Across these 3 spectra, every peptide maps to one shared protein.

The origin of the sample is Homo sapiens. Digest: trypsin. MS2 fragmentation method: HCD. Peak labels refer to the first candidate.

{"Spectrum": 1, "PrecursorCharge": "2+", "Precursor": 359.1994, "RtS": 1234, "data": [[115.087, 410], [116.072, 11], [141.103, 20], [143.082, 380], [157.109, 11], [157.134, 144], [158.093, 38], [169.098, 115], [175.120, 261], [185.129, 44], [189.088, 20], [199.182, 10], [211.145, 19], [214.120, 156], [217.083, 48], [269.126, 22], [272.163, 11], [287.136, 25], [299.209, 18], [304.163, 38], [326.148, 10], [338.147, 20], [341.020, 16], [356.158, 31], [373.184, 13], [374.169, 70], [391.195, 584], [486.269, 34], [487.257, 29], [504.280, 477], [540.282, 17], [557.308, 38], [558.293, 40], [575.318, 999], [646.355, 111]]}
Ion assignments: 175.120 [y1], 304.163 [y2], 391.195 [y3], 504.280 [y4], 575.318 [y5], 646.355 [y6], 143.082 [b2], 214.120 [b3], 157.109 [y1-H2O], 158.093 [y1-NH3], 287.136 [y2-NH3], 373.184 [y3-H2O], 374.169 [y3-NH3], 486.269 [y4-H2O], 487.257 [y4-NH3], 557.308 [y5-H2O], 558.293 [y5-NH3], 115.087 [a2], 157.134 [internal AL-CO], 185.129 [internal AL], 189.088 [internal SE-CO], 217.083 [internal SE], 272.163 [internal ALS]
Proposed peptide: AAALSER
Confidence in the match: 0.99

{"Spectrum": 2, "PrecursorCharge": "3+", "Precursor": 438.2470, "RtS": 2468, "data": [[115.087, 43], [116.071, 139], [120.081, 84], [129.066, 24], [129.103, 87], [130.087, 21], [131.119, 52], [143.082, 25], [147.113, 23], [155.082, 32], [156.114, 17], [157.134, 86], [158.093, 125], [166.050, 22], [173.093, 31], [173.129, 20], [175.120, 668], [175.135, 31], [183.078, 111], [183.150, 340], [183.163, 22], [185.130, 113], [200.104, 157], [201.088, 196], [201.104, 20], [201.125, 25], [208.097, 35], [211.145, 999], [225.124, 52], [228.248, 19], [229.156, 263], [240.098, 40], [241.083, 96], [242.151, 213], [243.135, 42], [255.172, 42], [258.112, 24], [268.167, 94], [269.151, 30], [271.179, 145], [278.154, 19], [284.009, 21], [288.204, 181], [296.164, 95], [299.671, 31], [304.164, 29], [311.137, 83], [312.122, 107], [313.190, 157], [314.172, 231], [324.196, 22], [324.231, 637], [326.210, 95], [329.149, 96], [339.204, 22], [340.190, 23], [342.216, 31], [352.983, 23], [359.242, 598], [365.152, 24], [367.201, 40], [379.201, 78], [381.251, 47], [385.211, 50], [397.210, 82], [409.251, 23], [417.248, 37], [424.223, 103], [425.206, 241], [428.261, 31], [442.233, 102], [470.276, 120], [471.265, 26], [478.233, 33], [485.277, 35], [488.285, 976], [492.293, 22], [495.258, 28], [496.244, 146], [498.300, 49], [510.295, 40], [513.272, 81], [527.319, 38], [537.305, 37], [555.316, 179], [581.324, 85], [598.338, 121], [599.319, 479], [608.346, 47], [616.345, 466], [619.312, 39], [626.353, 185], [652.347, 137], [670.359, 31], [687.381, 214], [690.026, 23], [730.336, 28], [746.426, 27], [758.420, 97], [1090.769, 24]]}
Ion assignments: 175.120 [y1], 288.204 [y2], 359.242 [y3], 488.285 [y4], 616.345 [y5], 687.381 [y6], 758.420 [y7], 242.151 [b2], 313.190 [b3], 442.233 [b4], 555.316 [b5], 626.353 [b6], 158.093 [y1-NH3], 271.179 [y2-NH3], 342.216 [y3-NH3], 470.276 [y4-H2O], 598.338 [y5-H2O], 599.319 [y5-NH3], 299.671 [y5-H2O(2+)], 670.359 [y6-NH3], 225.124 [b2-NH3], 296.164 [b3-NH3], 424.223 [b4-H2O], 425.206 [b4-NH3], 537.305 [b5-H2O], 608.346 [b6-H2O], 527.319 [a5], 115.087 [internal AA-CO], 143.082 [internal AA], 157.134 [internal LA-CO], 173.093 [internal AE-CO], 183.078 [internal AE-H2O], 185.130 [internal LA], 200.104 [internal QA], 201.088 [internal AE], 240.098 [internal QE-H2O], 243.135 [internal EL], 258.112 [internal QE], 311.137 [internal QAE-H2O], 314.172 [internal AEL], 329.149 [internal QAE], 385.211 [internal AELA]
Proposed peptide: LQAELAAQEALR
Confidence in the match: 0.98

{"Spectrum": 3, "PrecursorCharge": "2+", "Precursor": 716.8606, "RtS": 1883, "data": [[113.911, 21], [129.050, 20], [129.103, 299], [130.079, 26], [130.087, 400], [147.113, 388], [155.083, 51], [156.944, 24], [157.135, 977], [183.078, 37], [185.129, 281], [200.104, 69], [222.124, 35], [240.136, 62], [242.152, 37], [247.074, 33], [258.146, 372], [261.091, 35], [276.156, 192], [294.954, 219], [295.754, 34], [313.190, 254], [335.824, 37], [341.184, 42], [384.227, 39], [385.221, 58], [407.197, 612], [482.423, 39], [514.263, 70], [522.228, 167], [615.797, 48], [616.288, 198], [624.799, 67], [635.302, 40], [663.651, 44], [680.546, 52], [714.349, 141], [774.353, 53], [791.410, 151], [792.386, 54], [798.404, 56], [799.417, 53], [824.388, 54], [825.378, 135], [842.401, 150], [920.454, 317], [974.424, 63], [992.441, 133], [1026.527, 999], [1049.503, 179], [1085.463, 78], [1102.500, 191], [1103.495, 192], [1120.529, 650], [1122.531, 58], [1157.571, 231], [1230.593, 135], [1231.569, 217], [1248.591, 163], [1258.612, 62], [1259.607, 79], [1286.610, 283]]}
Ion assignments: 147.113 [y1], 276.156 [y2], 407.197 [y3], 522.228 [y4], 635.302 [y5], 791.410 [y6], 920.454 [y7], 1049.503 [y8], 1120.529 [y9], 1248.591 [y10], 624.799 [y10(2+)], 185.129 [b2], 313.190 [b3], 384.227 [b4], 798.404 [b7], 1026.527 [b9], 1157.571 [b10], 1286.610 [b11], 129.103 [y1-H2O], 130.087 [y1-NH3], 258.146 [y2-H2O], 1103.495 [y9-NH3], 1230.593 [y10-H2O], 1231.569 [y10-NH3], 615.797 [y10-H2O(2+)], 616.288 [y10-NH3(2+)], 157.135 [a2], 1258.612 [a11], 200.104 [internal QA], 242.152 [internal IQ], 247.074 [internal DM], 261.091 [internal ME], 385.221 [internal RLD], 514.263 [internal ERLD], 1259.607 [a11 isotope]
Proposed peptide: AIQAEERLDMEK
Confidence in the match: 0.99

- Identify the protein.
  Leucine-rich repeat-containing protein 45 (LRRC45, Q96CN5).

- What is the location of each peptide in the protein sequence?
  AIQAEERLDMEK (408-419), AAALSER (474-480), LQAELAAQEALR (583-594).

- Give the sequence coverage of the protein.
  The peptides include 31 of the 670 residues of the protein (5%).